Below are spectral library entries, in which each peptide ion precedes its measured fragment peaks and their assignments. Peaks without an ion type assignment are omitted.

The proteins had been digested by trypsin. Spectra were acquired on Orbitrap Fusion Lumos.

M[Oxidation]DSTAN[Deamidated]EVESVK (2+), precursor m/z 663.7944
129.102 ... 23 y1-18
130.086 ... 18 y1-17
147.113 ... 30 y1
199.072 ... 32 b2-64
246.181 ... 17 y2
263.071 ... 100 b2
286.105 ... 29 b3-64
332.092 ... 12 b3-18
333.213 ... 55 y3
350.103 ... 28 b3
462.256 ... 27 y4
561.325 ... 24 y5
631.796 ... 19 p-64^2
690.365 ... 36 y6
805.395 ... 69 y7
876.430 ... 62 y8
977.480 ... 77 y9
1064.510 ... 47 y10
1179.548 ... 30 y11
Confidence in the match: almost certain, 99%